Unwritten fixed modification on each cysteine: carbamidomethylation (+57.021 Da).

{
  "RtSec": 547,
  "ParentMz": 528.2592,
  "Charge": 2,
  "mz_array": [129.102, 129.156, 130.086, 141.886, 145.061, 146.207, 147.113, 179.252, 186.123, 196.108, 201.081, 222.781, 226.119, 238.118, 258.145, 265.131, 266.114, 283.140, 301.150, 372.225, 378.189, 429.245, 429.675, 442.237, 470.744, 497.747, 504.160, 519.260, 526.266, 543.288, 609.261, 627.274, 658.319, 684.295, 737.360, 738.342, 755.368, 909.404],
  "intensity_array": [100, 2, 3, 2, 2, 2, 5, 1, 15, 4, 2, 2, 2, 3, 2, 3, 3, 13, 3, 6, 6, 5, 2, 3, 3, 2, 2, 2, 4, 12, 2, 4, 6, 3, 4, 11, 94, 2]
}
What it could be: {"DGKPDNGPQK": "99%"}
Modified residues: none; Monoisotopic mass: 1054.5043 Da; Precursor error: -0.5 ppm; Bond coverage: 8 of 9; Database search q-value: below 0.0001; Protein match: Zinc finger protein 608-like isoform X1 (LOC113505134, A0A7E5WT87); Species: Trichoplusia ni; Neutral mass: 1054.504 Da; Residues the ladder does not order: P8-Q9
Matched peaks:
y1 147.113
y3 372.225
y4 429.245
y5 543.288
y6 658.319
y7 755.368
y7(2+) 378.189
y8(2+) 442.237
y9(2+) 470.744
b3 301.150
b6 627.274
b7 684.295
b9 909.404
y1-H2O 129.102
y1-NH3 130.086
y2-NH3 258.145
y5-NH3 526.266
y7-H2O 737.360
y7-NH3 738.342
b3-H2O 283.140
b6-H2O 609.261
a2 145.061
precursor-H2O(2+) 519.260
int. GK 186.123
int. PQ 226.119

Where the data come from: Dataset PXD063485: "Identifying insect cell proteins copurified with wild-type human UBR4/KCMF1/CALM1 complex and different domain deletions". The sample analysed here came from Trichoplusia ni. Sample details: strain: High Five cells; material: purified recombinant human UBR4/KCMF1/CALM1 complex with copurified insect proteins; extract: HisTrap affinity and size-exclusion purification. The enzyme used for digestion was trypsin. Mass spectrometer Orbitrap Exploris 480, fragmentation HCD.